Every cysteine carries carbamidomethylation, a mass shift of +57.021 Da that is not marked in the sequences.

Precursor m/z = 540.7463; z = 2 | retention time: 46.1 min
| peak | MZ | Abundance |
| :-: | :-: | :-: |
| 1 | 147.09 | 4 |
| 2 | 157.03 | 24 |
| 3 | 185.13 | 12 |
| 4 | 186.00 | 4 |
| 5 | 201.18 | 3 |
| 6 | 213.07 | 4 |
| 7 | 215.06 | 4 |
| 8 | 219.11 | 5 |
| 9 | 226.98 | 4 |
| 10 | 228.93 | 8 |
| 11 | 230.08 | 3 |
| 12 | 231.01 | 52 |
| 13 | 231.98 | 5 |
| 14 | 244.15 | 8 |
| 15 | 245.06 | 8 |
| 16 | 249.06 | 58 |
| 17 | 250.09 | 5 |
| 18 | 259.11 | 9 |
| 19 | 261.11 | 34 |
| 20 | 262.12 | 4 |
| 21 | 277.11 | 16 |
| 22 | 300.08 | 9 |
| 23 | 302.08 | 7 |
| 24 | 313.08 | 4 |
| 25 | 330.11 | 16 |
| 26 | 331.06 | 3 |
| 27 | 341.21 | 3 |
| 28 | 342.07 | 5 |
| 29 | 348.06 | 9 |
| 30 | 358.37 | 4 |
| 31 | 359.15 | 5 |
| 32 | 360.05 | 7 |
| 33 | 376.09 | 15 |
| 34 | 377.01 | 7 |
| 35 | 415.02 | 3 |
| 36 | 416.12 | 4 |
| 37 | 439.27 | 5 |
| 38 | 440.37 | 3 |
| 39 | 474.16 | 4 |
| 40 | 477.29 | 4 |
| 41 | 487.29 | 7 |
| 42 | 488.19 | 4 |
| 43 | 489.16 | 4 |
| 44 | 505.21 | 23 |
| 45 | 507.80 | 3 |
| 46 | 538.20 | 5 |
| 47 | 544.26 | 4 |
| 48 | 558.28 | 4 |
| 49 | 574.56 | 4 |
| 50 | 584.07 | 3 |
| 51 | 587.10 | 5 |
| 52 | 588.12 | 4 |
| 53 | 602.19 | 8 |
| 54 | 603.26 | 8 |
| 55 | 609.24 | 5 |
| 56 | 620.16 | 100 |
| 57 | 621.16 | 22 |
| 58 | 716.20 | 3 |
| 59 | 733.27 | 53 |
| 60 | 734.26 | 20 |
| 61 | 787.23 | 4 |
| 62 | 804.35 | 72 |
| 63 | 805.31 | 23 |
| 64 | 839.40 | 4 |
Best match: EFALDEDNK, confident
Modifications: none | Calculated monoisotopic mass: 1079.4771 Da | Intensity explained: 64% | Backbone bonds with an ion: 7 of 8 | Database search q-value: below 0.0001 | Source protein: Copper amine oxidase domain protein (HMPREF0389_00721, D6GPU8) | Location: 120-128 | Protein's organism: Filifactor alocis | Stretches of unproven order: E1-F2
What each peak is:
147.09,y1
261.11,y2
376.09,y3
505.21,y4
620.16,y5
733.27,y6
804.35,y7
277.11,b2
348.06,b3
359.15,y3-NH3
602.19,y5-H2O
603.26,y5-NH3
259.11,b2-H2O
330.11,b3-H2O
558.28,b5-H2O
249.06,a2
621.16,y5 iso1
734.26,y6 iso1
805.31,y7 iso1

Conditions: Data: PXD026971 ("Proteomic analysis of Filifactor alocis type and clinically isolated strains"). The sample derives from Filifactor alocis. Recorded for this sample: material: cells; medium: fastidious anaerobe agar; time: 3 days; extract: tryptic digest (PreOmics iST). Cleavage enzyme: trypsin. Recorded with HCD fragmentation (instrument: Orbitrap Fusion). Expect fragment mass errors of up to 0.5 m/z.